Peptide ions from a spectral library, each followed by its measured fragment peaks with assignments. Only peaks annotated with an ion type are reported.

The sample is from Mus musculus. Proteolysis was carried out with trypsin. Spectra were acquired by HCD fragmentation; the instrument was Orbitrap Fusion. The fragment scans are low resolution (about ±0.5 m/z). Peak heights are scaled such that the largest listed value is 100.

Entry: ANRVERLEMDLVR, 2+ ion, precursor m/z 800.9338
175.13 23 y1
387.27 46 y3
388.25 8 y3 isotope
441.21 6 b4
542.34 11 a5
570.37 11 b5
630.56 18 y10^2
633.53 11 y5
791.79 100 p-H2O^2
875.47 10 y7
968.55 8 b8
1014.67 10 y8-NH3
1197.59 12 b10-NH3
1198.60 6 b10-NH3 isotope
1214.60 20 b10
1215.60 12 b10 isotope
1259.59 54 y10
1260.65 20 y10 isotope
1426.73 6 b12
1427.74 3 b12 isotope
Match confidence: 0.99

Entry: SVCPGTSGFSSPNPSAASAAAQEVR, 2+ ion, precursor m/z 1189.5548
159.12 9 a2
175.09 10 y1
187.16 3 b2
256.08 5 y2-H2O
274.19 6 y2
359.22 5 a4
403.22 4 y3
531.39 8 y4
545.25 6 b6
602.26 9 y5
614.36 6 b7-H2O
673.39 9 y6
744.46 6 y7
818.52 6 b9-H2O
831.49 15 y8
902.52 15 y9
903.53 9 y9 isotope
992.56 10 b11-H2O
1045.27 100 y22^2
1096.75 23 y23^2
1157.59 34 y12
1158.66 22 y12 isotope
1181.36 13 p-NH3^2
1368.73 38 y14
1369.75 27 y14 isotope
1455.75 8 y15
1456.78 5 y15 isotope
1542.63 3 y16
Match confidence: 0.99

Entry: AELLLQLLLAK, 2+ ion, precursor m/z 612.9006
129.13 23 y1-H2O
147.05 16 y1
173.10 44 a2
201.09 100 b2
218.14 19 y2
314.20 70 b3
331.27 22 y3
427.26 21 b4
444.34 19 y4
445.36 7 y4 isotope
540.36 8 b5
557.41 22 y5
558.43 8 y5 isotope
667.47 13 y6-H2O
668.38 14 b6
685.43 44 y6
686.44 18 y6 isotope
798.58 97 y7
799.57 44 y7 isotope
911.64 52 y8
912.65 35 y8 isotope
1024.71 30 y9
1025.70 24 y9 isotope
1135.70 2 y10-H2O
Match confidence: 0.99

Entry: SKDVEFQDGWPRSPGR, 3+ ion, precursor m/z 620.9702
175.18 10 y1
215.15 10 y2-NH3
216.14 16 b2
313.21 5 b3-H2O
331.16 10 b3
430.27 5 b4
456.83 34 y8^2
578.46 7 y10^2
615.39 11 p-H2O^3
651.79 15 y11^2
716.60 44 y12^2
766.11 39 y13^2
823.65 100 y14^2
912.44 3 y8
949.49 3 b8
Match confidence: 0.99